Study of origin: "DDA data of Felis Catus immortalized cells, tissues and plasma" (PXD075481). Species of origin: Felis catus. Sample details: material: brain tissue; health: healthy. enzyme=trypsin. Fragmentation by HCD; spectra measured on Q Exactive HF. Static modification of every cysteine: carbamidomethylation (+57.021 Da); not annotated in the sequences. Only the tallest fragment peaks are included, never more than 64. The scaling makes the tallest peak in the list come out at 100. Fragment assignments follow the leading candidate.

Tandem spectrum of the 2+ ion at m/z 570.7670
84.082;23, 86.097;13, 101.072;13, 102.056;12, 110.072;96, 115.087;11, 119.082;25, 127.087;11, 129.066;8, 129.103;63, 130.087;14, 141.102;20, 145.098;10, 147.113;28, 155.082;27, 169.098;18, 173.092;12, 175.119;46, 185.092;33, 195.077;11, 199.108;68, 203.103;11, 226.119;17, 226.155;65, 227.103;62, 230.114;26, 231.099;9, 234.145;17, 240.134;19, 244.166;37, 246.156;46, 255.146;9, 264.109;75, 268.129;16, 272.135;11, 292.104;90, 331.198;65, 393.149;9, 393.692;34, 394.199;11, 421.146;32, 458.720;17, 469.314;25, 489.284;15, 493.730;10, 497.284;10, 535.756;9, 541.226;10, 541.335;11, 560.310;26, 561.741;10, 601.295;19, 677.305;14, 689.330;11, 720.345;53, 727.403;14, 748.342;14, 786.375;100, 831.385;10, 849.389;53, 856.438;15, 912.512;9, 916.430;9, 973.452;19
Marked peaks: [(175.119, "y1 +R"), (246.156, "y2 +A"), (689.330, "y6"), (786.375, "y7 +P"), (393.692, "y7++"), (129.066, "b2 +GA"), (226.119, "b3 +P"), (101.072, "a2"), (102.056, "imm. E")]
Sequence: GAPEPEAQDAR - 99%
Modifications: none | Backbone bonds with an ion: 6 of 10 | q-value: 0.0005 | Organism: Felis catus